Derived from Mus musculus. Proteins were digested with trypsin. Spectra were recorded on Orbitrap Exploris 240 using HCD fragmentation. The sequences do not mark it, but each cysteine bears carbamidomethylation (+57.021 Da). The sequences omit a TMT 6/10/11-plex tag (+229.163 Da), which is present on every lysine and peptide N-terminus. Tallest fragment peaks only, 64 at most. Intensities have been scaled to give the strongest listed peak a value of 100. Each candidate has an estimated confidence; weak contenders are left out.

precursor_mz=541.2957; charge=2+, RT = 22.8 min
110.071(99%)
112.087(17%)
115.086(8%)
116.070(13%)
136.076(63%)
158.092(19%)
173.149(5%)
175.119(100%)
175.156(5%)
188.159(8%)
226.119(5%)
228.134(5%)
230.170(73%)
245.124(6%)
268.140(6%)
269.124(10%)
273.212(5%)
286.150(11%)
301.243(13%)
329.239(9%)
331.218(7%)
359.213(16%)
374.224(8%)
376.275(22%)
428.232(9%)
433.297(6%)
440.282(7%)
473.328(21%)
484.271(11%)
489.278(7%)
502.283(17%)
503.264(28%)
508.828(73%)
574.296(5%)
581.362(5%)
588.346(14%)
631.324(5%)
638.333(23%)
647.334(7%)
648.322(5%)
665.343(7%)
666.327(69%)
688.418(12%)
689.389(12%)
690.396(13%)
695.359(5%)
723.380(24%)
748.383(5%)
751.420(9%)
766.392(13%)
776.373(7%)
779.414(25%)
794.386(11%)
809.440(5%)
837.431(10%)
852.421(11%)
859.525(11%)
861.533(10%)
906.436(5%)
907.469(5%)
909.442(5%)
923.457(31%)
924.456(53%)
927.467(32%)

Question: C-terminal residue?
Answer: Arginine, R.

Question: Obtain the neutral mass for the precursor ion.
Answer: 1080.577 Da, where the mass equals 2 times (m/z − 1.00728).

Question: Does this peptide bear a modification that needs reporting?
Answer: None.

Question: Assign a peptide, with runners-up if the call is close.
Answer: {"EGSYIQR": "98%"}

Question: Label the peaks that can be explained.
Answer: 112.087 R-NH3 immonium, 136.076 Y immonium, 158.092 y1-NH3, 175.119 y1, 230.170 intact tag, 286.150 y2-NH3, 331.218 a1, 359.213 b1, 503.264 b3, 638.333 a4, 648.322 b4-H2O, 666.327 b4, 723.380 y6, 751.420 a5, 779.414 b5, 907.469 b6